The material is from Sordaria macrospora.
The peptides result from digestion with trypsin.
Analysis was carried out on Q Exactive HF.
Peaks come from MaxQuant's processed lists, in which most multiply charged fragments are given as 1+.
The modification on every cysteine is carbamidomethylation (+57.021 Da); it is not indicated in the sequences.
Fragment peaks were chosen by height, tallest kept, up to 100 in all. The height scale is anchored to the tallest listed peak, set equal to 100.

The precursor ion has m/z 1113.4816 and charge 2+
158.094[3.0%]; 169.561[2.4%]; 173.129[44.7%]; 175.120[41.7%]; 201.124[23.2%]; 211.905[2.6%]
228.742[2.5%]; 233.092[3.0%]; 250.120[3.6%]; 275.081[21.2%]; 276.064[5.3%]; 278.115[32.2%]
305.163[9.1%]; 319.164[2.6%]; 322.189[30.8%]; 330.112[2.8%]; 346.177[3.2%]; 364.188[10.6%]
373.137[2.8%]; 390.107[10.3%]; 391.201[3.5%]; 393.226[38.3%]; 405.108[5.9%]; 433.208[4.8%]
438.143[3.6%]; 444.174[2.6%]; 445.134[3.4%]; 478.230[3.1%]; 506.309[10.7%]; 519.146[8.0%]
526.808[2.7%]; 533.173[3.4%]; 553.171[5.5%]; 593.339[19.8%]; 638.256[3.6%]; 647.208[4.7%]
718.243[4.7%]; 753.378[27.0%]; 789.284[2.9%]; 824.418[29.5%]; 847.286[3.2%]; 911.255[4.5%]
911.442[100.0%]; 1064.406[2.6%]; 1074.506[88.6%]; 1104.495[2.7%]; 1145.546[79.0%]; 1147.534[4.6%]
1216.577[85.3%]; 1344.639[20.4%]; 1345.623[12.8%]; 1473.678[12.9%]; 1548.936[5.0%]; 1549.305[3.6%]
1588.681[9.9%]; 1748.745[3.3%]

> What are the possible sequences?
SLYNCDEQAAYSACSLAFR
How sure: 99%

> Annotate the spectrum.
158.09 [y1-NH3+], 173.13 [a2+], 175.12 [y1+], 201.12 [b2+], 250.12 [YN-CO internal], 275.08 [NC internal], 276.06 [CD internal], 278.12 [YN internal], 305.16 [y2-NH3+], 322.19 [y2+], 346.18 [b3-H2O+], 364.19 [b3+], 373.14 [DEQ internal], 390.11 [NCD internal], 391.20 [LYN internal], 393.23 [y3+], 405.11 [CDE internal], 438.14 [YNC internal], 444.17 [DEQA internal], 478.23 [b4+], 506.31 [y4+], 553.17 [YNCD internal], 593.34 [y5+], 638.26 [b5+], 753.38 [y6+], 824.42 [y7+], 911.44 [y8+], 1064.41 [b9-NH3+], 1074.51 [y9+], 1104.50 [p-H2O++], 1145.55 [y10+], 1216.58 [y11+], 1344.64 [y12+], 1473.68 [y13+], 1748.75 [y15+]

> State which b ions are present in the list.
b2, b3, b4 and b5.

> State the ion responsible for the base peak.
m/z 911.442 is assigned as y8+, that is, the last 8 residues (SACSLAFR), charge 1+.